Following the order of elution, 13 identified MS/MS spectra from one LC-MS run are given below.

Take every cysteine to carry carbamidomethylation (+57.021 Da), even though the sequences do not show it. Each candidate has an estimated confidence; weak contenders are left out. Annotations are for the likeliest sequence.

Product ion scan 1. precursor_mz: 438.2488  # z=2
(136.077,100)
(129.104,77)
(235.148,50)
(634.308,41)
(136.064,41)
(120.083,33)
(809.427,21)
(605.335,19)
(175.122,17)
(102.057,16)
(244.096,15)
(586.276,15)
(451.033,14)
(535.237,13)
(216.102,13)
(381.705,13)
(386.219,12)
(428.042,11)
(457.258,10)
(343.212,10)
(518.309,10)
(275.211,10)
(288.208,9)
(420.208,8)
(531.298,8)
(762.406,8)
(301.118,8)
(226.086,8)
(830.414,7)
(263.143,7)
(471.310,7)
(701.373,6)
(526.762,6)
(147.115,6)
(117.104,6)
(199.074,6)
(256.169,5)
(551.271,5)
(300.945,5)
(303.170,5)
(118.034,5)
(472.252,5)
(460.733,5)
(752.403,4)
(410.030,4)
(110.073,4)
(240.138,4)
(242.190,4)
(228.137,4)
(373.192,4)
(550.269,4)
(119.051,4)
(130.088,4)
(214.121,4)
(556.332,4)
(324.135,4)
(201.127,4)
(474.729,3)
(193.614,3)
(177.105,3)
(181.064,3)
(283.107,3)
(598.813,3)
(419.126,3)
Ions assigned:
- y1, 175.122
- b2, 242.190
- y6-NH3²⁺, 373.192
- y6²⁺, 381.705
- y3, 420.208
- y4, 535.237
- y5, 634.308
- b6, 701.373
- y6, 762.406
First choice: IKVDNMR - highly likely, 90%

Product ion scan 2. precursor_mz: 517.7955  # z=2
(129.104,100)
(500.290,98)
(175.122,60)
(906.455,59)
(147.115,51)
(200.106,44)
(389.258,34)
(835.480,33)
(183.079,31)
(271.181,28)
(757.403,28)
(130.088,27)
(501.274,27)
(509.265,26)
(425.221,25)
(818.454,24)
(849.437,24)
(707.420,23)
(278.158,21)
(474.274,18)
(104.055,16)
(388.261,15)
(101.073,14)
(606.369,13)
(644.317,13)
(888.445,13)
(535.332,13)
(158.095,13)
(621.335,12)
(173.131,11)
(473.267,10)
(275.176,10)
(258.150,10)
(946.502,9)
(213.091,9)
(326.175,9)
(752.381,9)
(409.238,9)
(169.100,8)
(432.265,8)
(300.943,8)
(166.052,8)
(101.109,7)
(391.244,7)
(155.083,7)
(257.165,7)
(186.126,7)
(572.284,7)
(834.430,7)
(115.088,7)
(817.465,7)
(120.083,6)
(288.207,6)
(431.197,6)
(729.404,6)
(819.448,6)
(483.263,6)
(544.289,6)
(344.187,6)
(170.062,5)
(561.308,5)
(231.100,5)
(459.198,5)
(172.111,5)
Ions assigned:
- imm. Q, 101.073
- imm. K, 101.109
- imm. F, 120.083
- y1-H2O, 129.104
- y1-NH3, 130.088
- y1, 147.115
- a2, 172.111
- b2-NH3, 183.079
- b2, 200.106
- y2-H2O, 257.165
- y2-NH3, 258.150
- y2, 275.176
- y3, 388.261
- y7-H2O²⁺, 409.238
- y8-H2O²⁺, 473.267
- y4, 535.332
- y5, 606.369
- y6, 707.420
- y7-H2O, 817.465
- y7-NH3, 818.454
- y7, 835.480
First choice: AQQTAFLQK - almost certain, 99%
Probable second peptide in the scan: KGPMTEIMK (2+, m/z 517.78): b2 186.126, y2 278.158, y3 391.244, y5 621.335, b6 644.317, y6 752.381, b7 757.403, y7 849.437, b8 888.445, y8 906.455

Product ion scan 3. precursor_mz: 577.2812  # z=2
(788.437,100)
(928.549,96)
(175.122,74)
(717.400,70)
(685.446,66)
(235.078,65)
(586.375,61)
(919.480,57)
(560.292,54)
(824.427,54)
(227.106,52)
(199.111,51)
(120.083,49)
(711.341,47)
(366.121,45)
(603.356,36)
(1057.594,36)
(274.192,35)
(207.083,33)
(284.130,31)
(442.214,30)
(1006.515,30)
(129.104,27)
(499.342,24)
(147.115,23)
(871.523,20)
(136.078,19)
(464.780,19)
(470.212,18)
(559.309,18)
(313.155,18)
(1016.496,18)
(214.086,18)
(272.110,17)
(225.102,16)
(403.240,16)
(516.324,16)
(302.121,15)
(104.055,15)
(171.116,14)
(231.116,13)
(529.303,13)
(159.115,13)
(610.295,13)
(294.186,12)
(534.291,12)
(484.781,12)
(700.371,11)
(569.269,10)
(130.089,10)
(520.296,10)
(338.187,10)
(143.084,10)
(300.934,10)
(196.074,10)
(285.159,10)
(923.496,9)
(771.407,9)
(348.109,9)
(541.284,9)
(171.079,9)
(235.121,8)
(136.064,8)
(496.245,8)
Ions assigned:
- imm. M, 104.055
- b2-CH4SO, 171.079
- y1, 175.122
- a2, 207.083
- b2, 235.078
- y2, 274.192
- b3-CH4SO, 302.121
- b3-H2O, 348.109
- b3, 366.121
- y3, 403.240
- y4, 516.324
- y5, 603.356
- y6-NH3, 700.371
- y6, 717.400
- y7-NH3, 771.407
- y7, 788.437
- y8, 919.480
- y9, 1006.515
First choice: M(ox)SMANSLEVR - almost certain, 99%
Probable second peptide in the scan: GSSVITNSDFK (2+, m/z 577.80): y1 147.115, y2 294.186, y4 496.245, y5 610.295, y6 711.341, y7 824.427, y8 923.496

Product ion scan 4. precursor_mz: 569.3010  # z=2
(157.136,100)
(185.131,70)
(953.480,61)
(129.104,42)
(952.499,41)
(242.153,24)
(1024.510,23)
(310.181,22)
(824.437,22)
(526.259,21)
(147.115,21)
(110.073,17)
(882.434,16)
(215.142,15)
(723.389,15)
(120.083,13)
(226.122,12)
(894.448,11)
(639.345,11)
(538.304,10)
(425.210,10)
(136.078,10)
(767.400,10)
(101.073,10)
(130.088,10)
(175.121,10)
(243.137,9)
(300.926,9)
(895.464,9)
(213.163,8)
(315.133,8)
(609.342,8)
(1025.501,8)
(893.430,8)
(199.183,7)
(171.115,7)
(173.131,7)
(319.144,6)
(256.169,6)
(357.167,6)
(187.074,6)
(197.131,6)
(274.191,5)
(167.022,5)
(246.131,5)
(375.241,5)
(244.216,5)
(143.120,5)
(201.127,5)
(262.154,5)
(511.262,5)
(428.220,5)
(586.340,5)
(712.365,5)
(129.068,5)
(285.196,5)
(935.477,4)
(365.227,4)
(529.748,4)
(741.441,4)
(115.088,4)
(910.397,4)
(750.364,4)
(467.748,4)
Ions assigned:
- imm. Q, 101.073
- y1-H2O, 129.104
- y1-NH3, 130.088
- imm. Y, 136.078
- y1, 147.115
- a2, 157.136
- b2, 185.131
- b3, 256.169
- y2, 310.181
- ADQ internal, 315.133
- y3, 425.210
- ADQI internal, 428.220
- y4, 526.259
- y5, 639.345
- y6, 767.400
- y7, 882.434
- y8, 953.480
- y9, 1024.510
First choice: LAADQITDYK - almost certain, 99%
Probable second peptide in the scan: ALGATNAYLSR (2+, m/z 568.82): y1 175.121, b3 242.153, y2 262.154, y3 375.241, y4 538.304, y5 609.342, y6 723.389, y7 824.437, y9 952.499

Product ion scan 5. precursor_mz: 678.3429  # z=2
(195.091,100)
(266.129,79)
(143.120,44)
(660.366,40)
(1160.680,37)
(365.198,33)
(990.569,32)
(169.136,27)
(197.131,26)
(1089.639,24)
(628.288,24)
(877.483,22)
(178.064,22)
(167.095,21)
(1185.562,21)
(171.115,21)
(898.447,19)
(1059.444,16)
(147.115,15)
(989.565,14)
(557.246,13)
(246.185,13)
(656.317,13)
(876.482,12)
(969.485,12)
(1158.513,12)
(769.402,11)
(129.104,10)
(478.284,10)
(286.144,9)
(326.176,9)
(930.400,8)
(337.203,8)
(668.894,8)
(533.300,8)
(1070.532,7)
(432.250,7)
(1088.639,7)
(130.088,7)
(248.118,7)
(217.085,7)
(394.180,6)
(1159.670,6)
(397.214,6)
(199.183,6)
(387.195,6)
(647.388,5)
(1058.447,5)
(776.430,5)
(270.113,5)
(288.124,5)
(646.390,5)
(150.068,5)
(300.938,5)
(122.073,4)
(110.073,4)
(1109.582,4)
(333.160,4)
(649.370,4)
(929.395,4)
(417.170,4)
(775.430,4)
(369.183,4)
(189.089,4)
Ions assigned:
- y1-H2O, 129.104
- y1-NH3, 130.088
- a2, 143.120
- y1, 147.115
- b2, 171.115
- DTA-H2O internal, 270.113
- b3, 286.144
- DTA internal, 288.124
- b4-H2O, 369.183
- b4, 387.195
- y3, 397.214
- DTAE internal, 417.170
- y4, 557.246
- y5, 656.317
- y6, 769.402
- y7, 898.447
- y8, 969.485
- y9, 1070.532
- y10, 1185.562
First choice: AVDTAEIVCSYK - almost certain, 99%
Probable second peptide in the scan: GHAVITELTGEVK (2+, m/z 677.38): b2 195.091, y2 246.185, b3 266.129, b4 365.198, y4 432.250, b5 478.284, y5 533.300, y6 646.390, y7 775.430, y8 876.482, y9 989.565, y10 1088.639, y11 1159.670

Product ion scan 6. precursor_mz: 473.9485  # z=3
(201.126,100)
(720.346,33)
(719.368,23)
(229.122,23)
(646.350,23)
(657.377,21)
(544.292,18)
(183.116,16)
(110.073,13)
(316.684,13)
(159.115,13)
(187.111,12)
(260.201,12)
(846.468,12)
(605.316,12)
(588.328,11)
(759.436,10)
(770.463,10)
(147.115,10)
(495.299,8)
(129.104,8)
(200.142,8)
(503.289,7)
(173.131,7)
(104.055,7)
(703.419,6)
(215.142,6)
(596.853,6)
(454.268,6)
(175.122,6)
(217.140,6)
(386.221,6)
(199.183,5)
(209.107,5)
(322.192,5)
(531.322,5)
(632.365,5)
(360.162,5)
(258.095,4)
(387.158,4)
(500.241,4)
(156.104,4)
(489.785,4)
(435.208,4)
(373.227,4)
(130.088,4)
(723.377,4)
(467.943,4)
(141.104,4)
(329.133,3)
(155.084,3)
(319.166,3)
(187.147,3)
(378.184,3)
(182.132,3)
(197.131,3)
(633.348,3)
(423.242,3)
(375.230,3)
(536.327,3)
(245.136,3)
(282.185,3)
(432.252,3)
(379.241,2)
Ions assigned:
- imm. H, 110.073
- y1, 175.122
- a2, 200.142
- b6-H2O²⁺, 316.684
- LAH internal, 322.192
- b7-H2O²⁺, 373.227
- y3, 386.221
- TLAH internal, 423.242
- y8²⁺, 454.268
- parent-H2O³⁺, 467.943
- y9²⁺, 489.785
- b5-H2O, 495.299
- y5, 544.292
- y11²⁺, 596.853
- b6-H2O, 632.365
- b6-NH3, 633.348
- y6, 657.377
- y7, 770.463
First choice: QVTLAHIIASPNR - almost certain, 99%

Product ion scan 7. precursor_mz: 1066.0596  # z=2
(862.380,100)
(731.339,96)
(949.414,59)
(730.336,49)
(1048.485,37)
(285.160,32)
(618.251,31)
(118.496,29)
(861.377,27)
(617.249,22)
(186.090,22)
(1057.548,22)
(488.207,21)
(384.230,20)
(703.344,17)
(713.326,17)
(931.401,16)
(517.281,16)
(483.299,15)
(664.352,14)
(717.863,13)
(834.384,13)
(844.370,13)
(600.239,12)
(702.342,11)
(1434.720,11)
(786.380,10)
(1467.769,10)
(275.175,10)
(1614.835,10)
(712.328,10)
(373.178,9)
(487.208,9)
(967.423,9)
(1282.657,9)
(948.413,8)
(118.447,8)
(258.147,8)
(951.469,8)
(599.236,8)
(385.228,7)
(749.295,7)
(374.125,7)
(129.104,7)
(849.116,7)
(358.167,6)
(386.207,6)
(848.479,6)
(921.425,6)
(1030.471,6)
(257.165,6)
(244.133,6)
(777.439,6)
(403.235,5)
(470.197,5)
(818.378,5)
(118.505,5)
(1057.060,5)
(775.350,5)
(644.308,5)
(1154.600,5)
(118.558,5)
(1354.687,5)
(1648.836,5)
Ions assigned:
- y1-H2O, 129.104
- b2, 186.090
- a3, 257.165
- y2-NH3, 258.147
- y2, 275.175
- b3, 285.160
- b4, 384.230
- y3-H2O, 385.228
- y3-NH3, 386.207
- y3, 403.235
- b5, 483.299
- y4, 517.281
- y5, 664.352
- y12²⁺, 717.863
- y6, 777.439
- y7, 848.479
- parent-H2O²⁺, 1057.060
- parent-NH3²⁺, 1057.548
- b11, 1154.600
- b13, 1354.687
- y12, 1434.720
- b14, 1467.769
- b15, 1614.835
First choice: GQVVVVDGERDEALFNQQK - almost certain, 99%

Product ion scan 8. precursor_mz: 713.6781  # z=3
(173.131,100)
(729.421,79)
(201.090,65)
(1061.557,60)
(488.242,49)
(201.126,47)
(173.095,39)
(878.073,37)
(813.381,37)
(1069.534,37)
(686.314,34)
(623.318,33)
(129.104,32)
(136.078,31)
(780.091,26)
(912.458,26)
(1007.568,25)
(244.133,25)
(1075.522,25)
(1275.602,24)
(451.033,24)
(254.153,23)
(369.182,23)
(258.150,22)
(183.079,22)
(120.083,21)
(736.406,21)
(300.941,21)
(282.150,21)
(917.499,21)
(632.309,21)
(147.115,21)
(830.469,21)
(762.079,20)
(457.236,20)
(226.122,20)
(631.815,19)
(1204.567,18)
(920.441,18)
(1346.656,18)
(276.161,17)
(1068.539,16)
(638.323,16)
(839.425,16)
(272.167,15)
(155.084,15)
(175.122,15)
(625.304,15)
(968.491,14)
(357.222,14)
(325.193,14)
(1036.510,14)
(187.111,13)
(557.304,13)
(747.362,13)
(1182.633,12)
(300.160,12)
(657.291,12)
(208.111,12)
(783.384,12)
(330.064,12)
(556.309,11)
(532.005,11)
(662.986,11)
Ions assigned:
- imm. F, 120.083
- y1-H2O, 129.104
- imm. Y, 136.078
- y1, 147.115
- a2, 173.095
- b2-H2O, 183.079
- b2, 201.090
- y2-H2O, 258.150
- a3, 272.167
- y2, 276.161
- b3-H2O, 282.150
- b3, 300.160
- b4-H2O, 369.182
- y4, 488.242
- y5, 625.304
- y13²⁺, 747.362
- y7, 813.381
- y8, 912.458
- y17²⁺, 920.441
- y9, 1075.522
- y10, 1204.567
- y11, 1275.602
- y12, 1346.656
First choice: EAVSSTAFAAEYVSTHPDEK - almost certain, 99%

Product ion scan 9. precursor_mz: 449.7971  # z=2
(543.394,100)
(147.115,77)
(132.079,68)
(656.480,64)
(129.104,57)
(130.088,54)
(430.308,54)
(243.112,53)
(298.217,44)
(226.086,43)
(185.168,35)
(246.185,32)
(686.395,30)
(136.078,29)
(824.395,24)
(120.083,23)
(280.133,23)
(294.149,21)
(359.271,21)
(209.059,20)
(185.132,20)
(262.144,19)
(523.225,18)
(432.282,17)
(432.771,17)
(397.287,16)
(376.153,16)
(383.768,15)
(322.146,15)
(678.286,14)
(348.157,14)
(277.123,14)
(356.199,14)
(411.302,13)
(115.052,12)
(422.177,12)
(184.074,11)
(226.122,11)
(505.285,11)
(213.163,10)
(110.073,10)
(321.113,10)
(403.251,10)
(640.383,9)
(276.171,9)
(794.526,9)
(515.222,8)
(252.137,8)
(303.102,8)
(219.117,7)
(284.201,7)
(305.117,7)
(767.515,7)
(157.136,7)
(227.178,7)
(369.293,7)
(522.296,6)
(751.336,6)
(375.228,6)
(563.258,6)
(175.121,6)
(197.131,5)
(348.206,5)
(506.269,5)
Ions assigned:
- y1-H2O, 129.104
- y1-NH3, 130.088
- y1, 147.115
- b2-NH3, 226.086
- b2, 243.112
- y2, 246.185
- ALV internal, 284.201
- IIA internal, 298.217
- b3, 356.199
- y3, 359.271
- IALV internal, 397.287
- IIAL internal, 411.302
- y4, 430.308
- y5, 543.394
- y6, 656.480
- y7-NH3, 767.515
First choice: NQIIALVK - almost certain, 99%

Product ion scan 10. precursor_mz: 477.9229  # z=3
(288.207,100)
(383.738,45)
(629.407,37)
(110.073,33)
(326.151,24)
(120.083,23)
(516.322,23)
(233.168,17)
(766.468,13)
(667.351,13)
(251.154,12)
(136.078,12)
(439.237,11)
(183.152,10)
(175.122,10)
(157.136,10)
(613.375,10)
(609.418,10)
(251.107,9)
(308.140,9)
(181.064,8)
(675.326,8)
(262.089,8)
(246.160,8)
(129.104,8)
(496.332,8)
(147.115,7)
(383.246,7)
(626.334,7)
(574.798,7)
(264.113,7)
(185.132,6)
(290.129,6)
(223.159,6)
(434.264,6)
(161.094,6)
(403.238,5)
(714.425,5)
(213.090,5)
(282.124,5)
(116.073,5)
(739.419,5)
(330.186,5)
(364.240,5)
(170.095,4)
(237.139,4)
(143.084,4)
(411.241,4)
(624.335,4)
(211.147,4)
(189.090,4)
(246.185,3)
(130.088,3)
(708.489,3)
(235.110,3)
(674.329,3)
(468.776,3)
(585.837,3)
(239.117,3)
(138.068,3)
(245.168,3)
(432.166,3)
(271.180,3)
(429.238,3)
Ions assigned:
- imm. H, 110.073
- y1-H2O, 129.104
- y1-NH3, 130.088
- imm. Y, 136.078
- y1, 147.115
- y2, 246.185
- b2, 262.089
- y3, 383.246
- y4, 496.332
- y10²⁺, 585.837
- y5, 609.418
- y6, 708.489
First choice: NM(ox)PDYSVLIHVK - highly likely, 90%

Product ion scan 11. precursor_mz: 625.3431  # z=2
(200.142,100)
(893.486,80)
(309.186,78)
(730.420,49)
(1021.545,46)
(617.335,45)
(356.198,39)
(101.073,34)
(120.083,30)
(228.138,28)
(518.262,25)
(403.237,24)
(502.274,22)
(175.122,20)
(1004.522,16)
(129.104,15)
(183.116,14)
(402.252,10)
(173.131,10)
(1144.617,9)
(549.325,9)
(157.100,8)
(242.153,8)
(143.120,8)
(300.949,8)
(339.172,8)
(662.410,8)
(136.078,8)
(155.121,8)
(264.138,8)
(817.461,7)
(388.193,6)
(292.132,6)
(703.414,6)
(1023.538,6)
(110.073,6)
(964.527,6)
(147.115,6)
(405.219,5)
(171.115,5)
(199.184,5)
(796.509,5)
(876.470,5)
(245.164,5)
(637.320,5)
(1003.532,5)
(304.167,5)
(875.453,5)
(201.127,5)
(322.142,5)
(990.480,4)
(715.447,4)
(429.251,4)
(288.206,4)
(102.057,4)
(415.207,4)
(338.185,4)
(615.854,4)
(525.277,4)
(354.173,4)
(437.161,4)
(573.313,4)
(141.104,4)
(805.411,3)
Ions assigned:
- imm. Q, 101.073
- imm. E, 102.057
- imm. Y, 136.078
- y1, 175.122
- a2, 200.142
- b2, 228.138
- LQ internal, 242.153
- QY-CO internal, 264.138
- QY internal, 292.132
- y2, 304.167
- b3-H2O, 338.185
- b3-NH3, 339.172
- b3, 356.198
- y3, 403.237
- LQY internal, 405.219
- y8-H2O²⁺, 502.274
- y4, 518.262
- y5, 617.335
- y6, 730.420
- y7, 893.486
- y8-H2O, 1003.532
- y8-NH3, 1004.522
- y8, 1021.545
First choice: NLQYIVDVER isolated at M+1 - highly likely, 90%

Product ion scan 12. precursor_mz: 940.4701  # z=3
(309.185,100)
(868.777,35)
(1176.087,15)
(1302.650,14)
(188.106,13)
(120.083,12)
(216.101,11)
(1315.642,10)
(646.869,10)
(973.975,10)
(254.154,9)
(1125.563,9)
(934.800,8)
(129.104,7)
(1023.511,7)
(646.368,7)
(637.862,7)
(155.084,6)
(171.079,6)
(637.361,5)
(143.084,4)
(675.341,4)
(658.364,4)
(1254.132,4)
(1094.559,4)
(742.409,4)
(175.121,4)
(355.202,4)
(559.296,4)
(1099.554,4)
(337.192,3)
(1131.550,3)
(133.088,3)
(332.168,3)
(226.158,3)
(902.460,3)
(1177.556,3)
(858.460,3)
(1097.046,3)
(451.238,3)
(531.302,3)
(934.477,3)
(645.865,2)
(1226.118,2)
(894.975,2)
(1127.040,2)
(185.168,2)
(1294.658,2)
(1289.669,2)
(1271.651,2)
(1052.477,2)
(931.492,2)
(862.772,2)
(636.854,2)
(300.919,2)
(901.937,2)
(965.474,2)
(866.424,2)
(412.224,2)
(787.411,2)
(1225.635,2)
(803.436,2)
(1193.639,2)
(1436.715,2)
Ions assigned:
- imm. F, 120.083
- y1, 175.121
- a2, 188.106
- b2, 216.101
- PGV internal, 254.154
- TPGV internal, 355.202
- PGVTG internal, 412.224
- b5-H2O, 451.238
- PGVTGF internal, 559.296
- y5, 675.341
- y16²⁺, 866.424
- y26³⁺, 868.777
- y27³⁺, 902.460
- parent-NH3³⁺, 934.800
- y19²⁺, 973.975
- y20²⁺, 1023.511
- y21²⁺, 1097.046
- y22²⁺, 1125.563
- y9, 1131.550
- y23²⁺, 1176.087
- y25²⁺, 1254.132
- y26²⁺, 1302.650
- y11, 1315.642
First choice: NTPGVTGFVGSAGSGSKPSPMLDEEIER - highly likely, 90%

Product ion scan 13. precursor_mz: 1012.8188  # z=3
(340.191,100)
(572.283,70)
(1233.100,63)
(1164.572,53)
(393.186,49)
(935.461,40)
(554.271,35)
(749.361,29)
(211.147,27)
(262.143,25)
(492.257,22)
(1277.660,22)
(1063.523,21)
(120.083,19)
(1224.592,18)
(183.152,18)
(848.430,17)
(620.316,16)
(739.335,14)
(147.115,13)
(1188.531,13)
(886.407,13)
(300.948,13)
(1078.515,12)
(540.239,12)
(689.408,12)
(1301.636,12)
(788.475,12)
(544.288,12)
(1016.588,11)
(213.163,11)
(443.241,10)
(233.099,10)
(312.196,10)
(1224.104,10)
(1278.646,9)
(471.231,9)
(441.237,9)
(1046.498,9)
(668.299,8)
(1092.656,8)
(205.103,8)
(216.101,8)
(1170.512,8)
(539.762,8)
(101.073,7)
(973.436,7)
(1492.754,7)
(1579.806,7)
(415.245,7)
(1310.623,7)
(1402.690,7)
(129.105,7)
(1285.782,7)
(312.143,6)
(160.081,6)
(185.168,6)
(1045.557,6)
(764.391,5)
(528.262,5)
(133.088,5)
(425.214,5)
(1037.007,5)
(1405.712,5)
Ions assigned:
- imm. Q, 101.073
- imm. F, 120.083
- y1-H2O, 129.105
- y1, 147.115
- PL-CO internal, 183.152
- a2, 205.103
- PL internal, 211.147
- SQ internal, 216.101
- b2, 233.099
- y2, 262.143
- b3-H2O, 312.143
- TPL internal, 312.196
- PLE internal, 340.191
- y3, 393.186
- a4, 415.245
- b4, 443.241
- y4, 492.257
- PPTED internal, 540.239
- a5, 544.288
- b5-H2O, 554.271
- b5, 572.283
- y5, 620.316
- PPTEDQ internal, 668.299
- y6, 749.361
- y7, 848.430
- y8, 935.461
- y9-NH3, 1046.498
- y9, 1063.523
- y10, 1164.572
- y22-NH3²⁺, 1224.592
- y22²⁺, 1233.100
- y11, 1277.660
- b12, 1310.623
- y25²⁺, 1402.690
- y12, 1405.712
- y13, 1492.754
First choice: MTPLEPPTEDQAFSSQLTQSVEQVMDK - highly likely, 90%

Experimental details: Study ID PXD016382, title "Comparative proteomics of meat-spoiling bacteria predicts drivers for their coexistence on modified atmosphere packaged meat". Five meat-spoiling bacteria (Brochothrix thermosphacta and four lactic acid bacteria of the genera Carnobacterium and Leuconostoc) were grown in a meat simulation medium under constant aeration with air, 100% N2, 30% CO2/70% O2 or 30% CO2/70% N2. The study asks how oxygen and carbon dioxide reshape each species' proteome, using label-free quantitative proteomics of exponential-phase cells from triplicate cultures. The sample: material: bacterial cells; medium: meat simulation medium; time: exponential growth phase. Cleavage enzyme: trypsin. Instrument = Q Exactive HF-X; fragmentation = HCD.